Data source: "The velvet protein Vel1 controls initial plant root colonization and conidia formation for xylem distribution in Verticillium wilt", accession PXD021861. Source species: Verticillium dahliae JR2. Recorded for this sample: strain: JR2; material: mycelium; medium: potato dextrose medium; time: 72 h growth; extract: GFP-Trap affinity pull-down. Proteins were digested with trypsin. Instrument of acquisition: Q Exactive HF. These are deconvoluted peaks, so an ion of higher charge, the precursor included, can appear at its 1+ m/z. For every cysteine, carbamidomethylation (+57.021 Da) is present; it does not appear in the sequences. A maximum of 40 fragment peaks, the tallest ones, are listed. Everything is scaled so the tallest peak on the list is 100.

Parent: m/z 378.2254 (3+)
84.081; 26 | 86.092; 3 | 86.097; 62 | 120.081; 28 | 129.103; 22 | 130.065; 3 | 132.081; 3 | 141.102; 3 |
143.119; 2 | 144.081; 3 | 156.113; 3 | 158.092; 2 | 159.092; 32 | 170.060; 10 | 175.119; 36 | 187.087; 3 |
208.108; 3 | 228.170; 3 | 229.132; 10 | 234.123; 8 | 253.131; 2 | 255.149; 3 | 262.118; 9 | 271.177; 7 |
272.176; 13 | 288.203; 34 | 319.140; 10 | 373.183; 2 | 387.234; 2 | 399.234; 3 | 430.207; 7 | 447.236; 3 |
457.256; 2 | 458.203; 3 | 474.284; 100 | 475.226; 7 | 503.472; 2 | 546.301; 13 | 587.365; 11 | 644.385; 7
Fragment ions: y1 +R at 175.12, y2 +I at 288.20, y3 +W at 474.28, y4 +I at 587.37, y5 +G at 644.39, b2 +VK at 228.17, b5 +NFG at 546.30, y1-NH3 at 158.09, y2-NH3 at 271.18, y3-NH3 at 457.26, y3-NH3++ at 229.13, int(NF-CO) at 234.12, int(NF) at 262.12, int(NFG) at 319.14, int(KNFG) at 447.24, imm K-NH3 at 84.08, imm L/I at 86.10, imm F at 120.08, imm W at 159.09
Putative IDs: {"VKNFGIWIR": "confident"}
Modified residues: none; Calculated mass: 1131.6553 Da; Mass error: -0.8 ppm; Share of listed intensity explained: 80%; Backbone bonds with an ion: 6 of 8; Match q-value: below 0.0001; Precursor neutral mass: 1131.654 Da; Order taken from the database: V1-K2, N3-F4